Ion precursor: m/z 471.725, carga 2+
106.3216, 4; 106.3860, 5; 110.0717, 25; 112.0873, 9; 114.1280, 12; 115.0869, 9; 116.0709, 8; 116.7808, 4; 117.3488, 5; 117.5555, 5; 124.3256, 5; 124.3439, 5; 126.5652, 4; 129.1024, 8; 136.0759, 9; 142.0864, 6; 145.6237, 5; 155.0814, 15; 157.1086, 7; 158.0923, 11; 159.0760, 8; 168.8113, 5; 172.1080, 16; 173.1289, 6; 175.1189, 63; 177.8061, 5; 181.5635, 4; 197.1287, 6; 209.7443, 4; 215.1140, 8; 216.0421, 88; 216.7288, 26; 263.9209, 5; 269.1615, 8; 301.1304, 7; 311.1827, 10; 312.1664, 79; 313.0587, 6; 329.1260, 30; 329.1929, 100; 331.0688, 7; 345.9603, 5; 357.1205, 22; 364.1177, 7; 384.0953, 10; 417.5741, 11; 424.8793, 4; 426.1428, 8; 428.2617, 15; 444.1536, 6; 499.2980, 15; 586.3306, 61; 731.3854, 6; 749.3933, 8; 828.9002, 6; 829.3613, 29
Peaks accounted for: R-NH3 immonium at 112.0873; Y immonium at 136.0759; int. PG at 155.0814; y1-H2O at 157.1086; y1-NH3 at 158.0923; int. SA at 159.0760; y1 at 175.1189; int. VP at 197.1287; y2-NH3 at 215.1140; Y(ph) immonium at 216.0421; y3-H2O at 311.1827; y3-NH3 at 312.1664; int. Y(ph)S-H2O at 313.0587; a2 at 329.1260; y3 at 329.1929; int. Y(ph)S at 331.0688; b2 at 357.1205; b3-H2O at 426.1428; y4 at 428.2617; b3 at 444.1536; y5 at 499.2980; y6 at 586.3306; y7 at 829.3613
Candidate sequences:
#1 LY(ph)SAVPGR [99%]
Modifications: phosphorylation on Y2 | Chemical formula: C39H64N11O14P | Calculated monoisotopic mass: 941.4372 Da | Cleavages seen: 6 of 7 | Observed mass: 941.435 Da

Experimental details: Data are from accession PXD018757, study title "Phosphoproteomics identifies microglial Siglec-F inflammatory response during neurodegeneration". Derived from Mus musculus. The sample: method: TMT labelled, phosphopeptide enrichment, LC-MS/MS; extract: phosphotyrosine enrichment. The digestion used trypsin. Ions fragmented via HCD.